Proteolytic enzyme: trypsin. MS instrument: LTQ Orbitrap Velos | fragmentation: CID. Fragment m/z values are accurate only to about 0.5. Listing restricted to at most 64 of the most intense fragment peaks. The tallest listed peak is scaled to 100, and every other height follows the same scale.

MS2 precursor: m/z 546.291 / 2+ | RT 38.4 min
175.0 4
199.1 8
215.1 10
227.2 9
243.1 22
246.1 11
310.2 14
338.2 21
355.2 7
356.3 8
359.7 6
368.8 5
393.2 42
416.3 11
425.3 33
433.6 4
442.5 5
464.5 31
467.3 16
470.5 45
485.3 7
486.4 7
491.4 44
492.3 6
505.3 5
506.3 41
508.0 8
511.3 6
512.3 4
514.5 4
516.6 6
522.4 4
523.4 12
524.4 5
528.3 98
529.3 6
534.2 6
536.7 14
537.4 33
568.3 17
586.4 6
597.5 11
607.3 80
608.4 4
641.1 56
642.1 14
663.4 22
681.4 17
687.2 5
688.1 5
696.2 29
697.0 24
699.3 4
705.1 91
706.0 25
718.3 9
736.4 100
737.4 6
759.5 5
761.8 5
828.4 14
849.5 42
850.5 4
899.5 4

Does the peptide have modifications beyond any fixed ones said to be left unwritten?
Yes. Mods: oxidation on M7.

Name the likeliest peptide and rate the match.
{"ELIETIM[Oxidation]AR": "99%"}

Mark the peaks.
175.0 y(1); 215.1 a(2); 243.1 b(2); 246.1 y(2); 338.2 b(3)-H2O; 356.3 b(3); 368.8 y(6)++; 393.2 y(3); 416.3 y(7)-H2O++; 425.3 y(7)++; 467.3 b(4)-H2O; 485.3 b(4); 506.3 y(4); 537.4 prec-H2O++; 568.3 b(5)-H2O; 586.4 b(5); 607.3 y(5); 608.4 y(5) M+1; 681.4 b(6)-H2O; 699.3 b(6); 736.4 y(6); 737.4 y(6) M+1; 828.4 b(7)-H2O; 849.5 y(7); 850.5 y(7) M+1; 899.5 b(8)-H2O

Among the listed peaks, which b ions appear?
b2, b3, b4, b5 and b6.

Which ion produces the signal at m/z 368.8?
Ion y(6)++ is the peak at m/z 368.8: the last 6 residues (ETIMAR), charge 2+.